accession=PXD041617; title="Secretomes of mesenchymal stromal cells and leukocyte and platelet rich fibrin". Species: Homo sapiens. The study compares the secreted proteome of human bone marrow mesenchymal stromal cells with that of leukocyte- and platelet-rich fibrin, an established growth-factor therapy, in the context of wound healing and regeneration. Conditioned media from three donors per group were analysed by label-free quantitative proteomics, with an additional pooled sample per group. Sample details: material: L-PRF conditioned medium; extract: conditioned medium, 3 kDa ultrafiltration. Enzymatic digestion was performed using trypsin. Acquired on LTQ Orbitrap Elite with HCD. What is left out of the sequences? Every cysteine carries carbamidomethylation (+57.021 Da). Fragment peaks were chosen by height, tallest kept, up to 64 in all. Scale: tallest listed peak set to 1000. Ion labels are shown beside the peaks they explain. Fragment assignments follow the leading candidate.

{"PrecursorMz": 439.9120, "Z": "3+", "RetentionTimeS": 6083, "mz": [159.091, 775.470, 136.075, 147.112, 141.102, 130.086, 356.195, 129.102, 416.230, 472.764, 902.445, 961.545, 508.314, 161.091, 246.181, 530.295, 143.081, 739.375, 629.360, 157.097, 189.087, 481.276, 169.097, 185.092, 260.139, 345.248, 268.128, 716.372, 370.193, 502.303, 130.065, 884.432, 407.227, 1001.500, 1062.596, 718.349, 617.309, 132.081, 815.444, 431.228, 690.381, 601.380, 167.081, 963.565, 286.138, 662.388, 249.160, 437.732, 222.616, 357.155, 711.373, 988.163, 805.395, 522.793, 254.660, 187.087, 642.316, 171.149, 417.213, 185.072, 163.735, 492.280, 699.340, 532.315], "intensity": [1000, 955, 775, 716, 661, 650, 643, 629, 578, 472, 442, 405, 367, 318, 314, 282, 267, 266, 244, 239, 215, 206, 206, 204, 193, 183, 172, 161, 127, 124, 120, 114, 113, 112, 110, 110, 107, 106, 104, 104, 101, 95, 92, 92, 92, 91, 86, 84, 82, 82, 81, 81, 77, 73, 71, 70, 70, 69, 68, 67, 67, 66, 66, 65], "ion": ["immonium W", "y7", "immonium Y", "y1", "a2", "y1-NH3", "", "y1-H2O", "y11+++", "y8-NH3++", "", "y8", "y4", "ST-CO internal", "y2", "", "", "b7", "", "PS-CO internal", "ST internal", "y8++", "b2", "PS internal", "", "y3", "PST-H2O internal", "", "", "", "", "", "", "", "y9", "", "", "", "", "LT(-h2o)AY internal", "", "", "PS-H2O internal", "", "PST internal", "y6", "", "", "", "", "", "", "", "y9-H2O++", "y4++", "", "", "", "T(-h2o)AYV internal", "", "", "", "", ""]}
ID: APSTWLT(-h2o)AYVVK
Conf.: strong
Chemical formula: C64H96N14O16
Calculated mass: 1316.7129 Da
Share of listed intensity explained: 68%
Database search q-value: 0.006
Protein's organism: Homo sapiens
Order not fixed by the main ion series: none